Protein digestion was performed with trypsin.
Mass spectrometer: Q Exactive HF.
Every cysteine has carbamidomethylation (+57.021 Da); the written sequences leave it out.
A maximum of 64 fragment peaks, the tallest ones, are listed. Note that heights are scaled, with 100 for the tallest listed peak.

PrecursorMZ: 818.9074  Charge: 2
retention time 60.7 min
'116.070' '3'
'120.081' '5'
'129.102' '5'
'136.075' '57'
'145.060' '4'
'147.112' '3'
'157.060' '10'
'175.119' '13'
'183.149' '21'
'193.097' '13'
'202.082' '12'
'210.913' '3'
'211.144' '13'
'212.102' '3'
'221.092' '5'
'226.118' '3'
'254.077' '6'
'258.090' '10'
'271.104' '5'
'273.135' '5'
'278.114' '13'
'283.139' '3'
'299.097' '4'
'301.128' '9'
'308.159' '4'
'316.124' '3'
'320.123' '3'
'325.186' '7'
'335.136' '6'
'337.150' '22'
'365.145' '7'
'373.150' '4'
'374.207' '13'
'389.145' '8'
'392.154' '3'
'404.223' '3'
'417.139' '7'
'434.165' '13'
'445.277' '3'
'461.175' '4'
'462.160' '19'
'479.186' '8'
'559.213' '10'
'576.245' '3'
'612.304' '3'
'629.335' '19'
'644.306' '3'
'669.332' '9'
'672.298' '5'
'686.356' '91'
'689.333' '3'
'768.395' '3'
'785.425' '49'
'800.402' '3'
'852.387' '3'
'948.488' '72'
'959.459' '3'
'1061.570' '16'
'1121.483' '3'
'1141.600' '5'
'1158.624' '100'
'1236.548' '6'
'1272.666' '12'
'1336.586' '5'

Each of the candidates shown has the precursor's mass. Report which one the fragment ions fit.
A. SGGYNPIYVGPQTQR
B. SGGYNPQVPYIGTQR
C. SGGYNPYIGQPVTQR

The answer is A, SGGYNPIYVGPQTQR.

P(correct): 0.99
What each peak is: 1158.624 y_10, 686.356 y_6, 948.488 y_8, 136.075 imm Y, 785.425 y_7, 337.150 a_4, 183.149 internal PI-28, 629.335 y_5, 462.160 b_5-17, 1061.570 y_9, 175.119 y_1, 193.097 internal GY-28, 211.144 internal PI, 278.114 internal YN, 374.207 internal PIY, 1272.666 y_11, 202.082 b_3, 559.213 b_6-17, 669.332 y_6-17, 479.186 b_5, 365.145 b_4, 325.186 internal NPI, 335.136 internal GYN, 221.092 internal GY, 1141.600 y_10-17, 672.298 b_7-17, 461.175 b_5-18, 145.060 b_2, 404.223 y_3, 612.304 y_5-17, 768.395 y_7-17, 392.154 internal GGYN, 212.102 internal NP, 576.245 b_6, 852.387 b_8, 283.139 internal GPQ, 226.118 internal PQ